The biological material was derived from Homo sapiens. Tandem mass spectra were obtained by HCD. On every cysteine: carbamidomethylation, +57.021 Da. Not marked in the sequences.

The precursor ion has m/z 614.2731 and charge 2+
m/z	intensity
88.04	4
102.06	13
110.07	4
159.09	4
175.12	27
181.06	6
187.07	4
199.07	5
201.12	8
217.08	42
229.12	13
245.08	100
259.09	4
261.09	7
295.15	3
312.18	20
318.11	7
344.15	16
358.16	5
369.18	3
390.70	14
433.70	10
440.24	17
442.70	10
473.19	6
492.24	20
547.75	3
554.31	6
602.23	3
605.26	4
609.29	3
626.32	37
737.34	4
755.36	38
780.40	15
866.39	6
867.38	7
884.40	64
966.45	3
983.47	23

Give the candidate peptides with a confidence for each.
1. DEVEEWQHR | 0.99

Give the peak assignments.
245.08	b2
884.40	y6
217.08	a2
755.36	y5
626.32	y4
175.12	y1
983.47	y7
492.24	y7++
312.18	y2
440.24	y3
344.15	b3
229.12	internal-EV
102.06	E immonium
442.70	y6++
433.70	y6-H2O++
201.12	internal-EV-CO
867.38	y6-NH3
866.39	y6-H2O
473.19	b4
358.16	internal-EVE
259.09	internal-EE
88.04	a1
605.26	precursor-H2O++
110.07	H immonium
737.34	y5-H2O
159.09	W immonium
547.75	y8-H2O++
369.18	y5-H2O++
602.23	b5
609.29	y4-NH3
295.15	y2-NH3
966.45	y7-NH3

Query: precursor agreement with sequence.
Error 0.0 ppm vs. calculated m/z 614.2731.

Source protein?
Ezrin (EZR, P15311), residues 440 to 448.